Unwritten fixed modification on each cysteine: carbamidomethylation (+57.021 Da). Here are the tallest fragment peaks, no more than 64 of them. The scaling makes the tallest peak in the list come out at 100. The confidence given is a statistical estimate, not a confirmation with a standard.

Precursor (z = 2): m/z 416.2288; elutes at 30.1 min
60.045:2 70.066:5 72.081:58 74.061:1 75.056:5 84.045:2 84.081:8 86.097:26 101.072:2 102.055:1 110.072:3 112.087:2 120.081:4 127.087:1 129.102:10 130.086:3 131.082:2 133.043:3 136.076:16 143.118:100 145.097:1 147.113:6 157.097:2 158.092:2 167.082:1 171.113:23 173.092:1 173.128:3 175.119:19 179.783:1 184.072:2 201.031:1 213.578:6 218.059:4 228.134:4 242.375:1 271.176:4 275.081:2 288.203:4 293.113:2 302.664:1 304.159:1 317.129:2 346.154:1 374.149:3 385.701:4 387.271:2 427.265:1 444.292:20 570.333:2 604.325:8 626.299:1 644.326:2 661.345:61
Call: AVGCGVLR (confident)
Molecular formula: C34H62N12O10S
Calculated mass: 830.4433 Da
Bond coverage: 6 of 7
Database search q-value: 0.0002
Measured neutral mass: 830.443 Da
Labelled peaks: 175.119 (y1+); 288.203 (y2+); 387.271 (y3+); 444.292 (y4+); 604.325 (y5+); 302.664 (y5++); 661.345 (y6+); 171.113 (b2+); 228.134 (b3+); 158.092 (y1-NH3+); 271.176 (y2-NH3+); 427.265 (y4-NH3+); 143.118 (a2+); 129.102 (VG-CO internal); 157.097 (VG internal); 218.059 (GC internal); 275.081 (GCG internal); 317.129 (VGC internal); 374.149 (VGCG internal); 72.081 (imm. V); 86.097 (imm. L/I); 112.087 (imm. R-NH3); 133.043 (imm. C(cam))

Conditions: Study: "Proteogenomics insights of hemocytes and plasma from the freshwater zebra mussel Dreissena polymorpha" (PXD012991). Organism of origin: Dreissena polymorpha. For digestion, trypsin was used. Instrument | Q Exactive.